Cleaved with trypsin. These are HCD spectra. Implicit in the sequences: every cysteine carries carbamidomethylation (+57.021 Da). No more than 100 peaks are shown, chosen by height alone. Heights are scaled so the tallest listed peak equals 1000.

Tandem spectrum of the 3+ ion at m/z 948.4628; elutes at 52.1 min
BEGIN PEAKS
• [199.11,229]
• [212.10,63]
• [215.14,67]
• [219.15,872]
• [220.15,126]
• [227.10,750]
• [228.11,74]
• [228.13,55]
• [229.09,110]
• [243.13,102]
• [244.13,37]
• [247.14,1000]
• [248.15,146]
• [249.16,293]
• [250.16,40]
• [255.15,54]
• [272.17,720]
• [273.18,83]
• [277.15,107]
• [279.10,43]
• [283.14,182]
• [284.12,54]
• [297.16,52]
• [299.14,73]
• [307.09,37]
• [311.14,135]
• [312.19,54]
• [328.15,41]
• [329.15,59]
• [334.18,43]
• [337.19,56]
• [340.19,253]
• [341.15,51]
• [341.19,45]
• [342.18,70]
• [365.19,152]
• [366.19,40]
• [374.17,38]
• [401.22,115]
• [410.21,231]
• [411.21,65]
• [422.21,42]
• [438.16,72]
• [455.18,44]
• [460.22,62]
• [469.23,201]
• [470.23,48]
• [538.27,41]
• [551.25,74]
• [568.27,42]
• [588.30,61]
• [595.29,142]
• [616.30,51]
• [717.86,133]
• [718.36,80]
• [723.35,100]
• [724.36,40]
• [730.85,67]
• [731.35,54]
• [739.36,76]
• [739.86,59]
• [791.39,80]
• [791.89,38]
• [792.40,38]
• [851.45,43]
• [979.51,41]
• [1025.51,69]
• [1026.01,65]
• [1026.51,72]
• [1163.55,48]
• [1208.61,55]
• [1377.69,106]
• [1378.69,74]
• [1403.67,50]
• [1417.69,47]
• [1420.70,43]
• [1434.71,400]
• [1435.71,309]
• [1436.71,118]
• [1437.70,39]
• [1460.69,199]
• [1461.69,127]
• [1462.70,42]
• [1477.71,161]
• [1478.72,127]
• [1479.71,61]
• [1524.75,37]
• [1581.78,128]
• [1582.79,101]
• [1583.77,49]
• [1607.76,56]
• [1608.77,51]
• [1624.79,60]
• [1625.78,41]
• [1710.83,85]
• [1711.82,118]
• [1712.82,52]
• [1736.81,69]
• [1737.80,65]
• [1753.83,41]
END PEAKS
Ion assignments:
ion	m/z
y2 +PR	272.17
y3 +E	401.22
y4 +H	538.27
y11	1477.71
y11^2	739.36
y12 +F	1624.79
y13 +E	1753.83
b2 +VF	247.14
b3 +Y	410.21
y2-NH3	255.15
y11-NH3	1460.69
y11-NH3^2	730.85
y12-NH3	1607.76
y13-NH3	1736.81
y20-H2O^2	1208.61
a2	219.15
int. GGN	229.09
int. PET	328.15
int. YLG	334.18
int. PEI	340.19
int. NPE	341.15
int. LGGN	342.18
int. PEIE	469.23
int. PEIEF	616.30
a2 iso1	220.15
b2 iso1	248.15
y2 iso1	273.18
int. PEI iso1	341.19
b3 iso1	411.21
int. PEIE iso1	470.23
y11-NH3^2 iso1	731.35
y11^2 iso1	739.86
y11-NH3 iso1	1461.69
y11-NH3 iso2	1462.70
y11 iso1	1478.72
y11 iso2	1479.71
y12-NH3 iso1	1608.77
y13-NH3 iso1	1737.80
Putative IDs:
  VFYLGGNPEIEFPETQQK(+100.02)QHEPR: 0.85
Intensity explained: 49% | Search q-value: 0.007 | Observed mass: 2842.367 Da